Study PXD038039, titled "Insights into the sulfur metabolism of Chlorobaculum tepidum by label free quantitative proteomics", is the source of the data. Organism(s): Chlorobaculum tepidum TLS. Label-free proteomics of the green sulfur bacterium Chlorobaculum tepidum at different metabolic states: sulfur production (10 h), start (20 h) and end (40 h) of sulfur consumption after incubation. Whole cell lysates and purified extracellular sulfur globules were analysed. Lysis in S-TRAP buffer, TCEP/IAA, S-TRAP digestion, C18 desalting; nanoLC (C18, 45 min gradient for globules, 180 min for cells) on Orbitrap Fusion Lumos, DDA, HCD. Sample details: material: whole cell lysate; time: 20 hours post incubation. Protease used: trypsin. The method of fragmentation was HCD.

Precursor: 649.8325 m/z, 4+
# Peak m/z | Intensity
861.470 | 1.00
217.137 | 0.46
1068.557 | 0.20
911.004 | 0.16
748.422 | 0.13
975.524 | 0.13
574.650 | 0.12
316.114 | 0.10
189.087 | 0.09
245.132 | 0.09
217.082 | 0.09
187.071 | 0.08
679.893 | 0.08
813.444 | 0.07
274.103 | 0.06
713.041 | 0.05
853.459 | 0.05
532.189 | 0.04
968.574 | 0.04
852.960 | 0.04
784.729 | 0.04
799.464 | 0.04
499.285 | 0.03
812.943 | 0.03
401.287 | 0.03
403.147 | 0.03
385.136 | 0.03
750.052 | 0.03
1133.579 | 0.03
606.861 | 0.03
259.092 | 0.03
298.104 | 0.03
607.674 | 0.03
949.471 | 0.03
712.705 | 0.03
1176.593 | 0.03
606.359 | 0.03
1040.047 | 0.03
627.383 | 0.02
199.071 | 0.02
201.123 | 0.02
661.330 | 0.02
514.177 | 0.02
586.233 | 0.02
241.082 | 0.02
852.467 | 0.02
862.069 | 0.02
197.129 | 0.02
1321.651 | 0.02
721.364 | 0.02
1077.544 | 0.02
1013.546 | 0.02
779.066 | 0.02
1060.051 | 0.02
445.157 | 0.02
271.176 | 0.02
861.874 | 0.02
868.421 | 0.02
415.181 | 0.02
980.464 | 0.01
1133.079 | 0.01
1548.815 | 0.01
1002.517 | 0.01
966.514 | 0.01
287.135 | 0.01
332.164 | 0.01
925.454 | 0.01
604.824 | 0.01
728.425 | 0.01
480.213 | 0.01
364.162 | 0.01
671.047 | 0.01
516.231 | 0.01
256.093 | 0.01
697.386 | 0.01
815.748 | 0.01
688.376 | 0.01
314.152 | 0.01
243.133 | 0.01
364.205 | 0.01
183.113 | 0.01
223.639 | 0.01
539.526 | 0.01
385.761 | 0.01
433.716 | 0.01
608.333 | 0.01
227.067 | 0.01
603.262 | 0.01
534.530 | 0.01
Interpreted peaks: 401.287 = y3 +ILR, 968.574 = y8, 606.359 = y10^2 +SR, 679.893 = y11^2 +F, 748.422 = y12^2 +H, 499.285 = y12^3, 812.943 = y13^2 +E, 861.470 = y14^2 +P, 574.650 = y14^3, 911.004 = y15^2 +V, 607.674 = y15^3, 975.524 = y16^2 +E, 1040.047 = y17^2 +E, 1068.557 = y18^2 +G, 712.705 = y18^3, 1133.079 = y19^2 +E, 1176.593 = y20^2 +S, 784.729 = y20^3, 245.132 = b2 +ML, 332.164 = b3 +S, 271.176 = y2-NH3, 852.467 = y14-H2O^2, 852.960 = y14-NH3^2, 966.514 = y16-H2O^2, 1060.051 = y18-NH3^2, 314.152 = b3-H2O, 217.137 = a2, 183.113 = int LS-H2O, 187.071 = int EG, 189.087 = int SE-CO, 197.129 = int VP, 199.071 = int SE-H2O, 201.123 = int LS, 217.082 = int SE, 241.082 = int EE-H2O, 243.133 = int LE, 256.093 = int SEG-H2O, 259.092 = int EE, 274.103 = int SEG, 298.104 = int EGE-H2O, 316.114 = int EGE, 364.162 = int PEH, 403.147 = int SEGE, 415.181 = int GEEV, 445.157 = int EGEE, 606.861 = y10^2 iso1, 713.041 = y18^3 iso1, 813.444 = y13^2 iso1, 853.459 = y14-NH3^2 iso1, 1133.579 = y19^2 iso1
First choice: MLSEGEEVPEHFSRPEVLEILR
How sure: high, 99%
PTMs: none | Calculated monoisotopic mass: 2595.3003 Da | Error: +0.2 ppm | Bonds covered: 13 of 21 | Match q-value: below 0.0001 | Source protein: Sulfate adenylyltransferase (sat, Q8KE30) | Protein positions: 362-383 | Species: Chlorobaculum tepidum | Neutral mass: 2595.301 Da | Order not fixed by the main ion series: M1-L2, S13-R14, P15-E19, I20-R22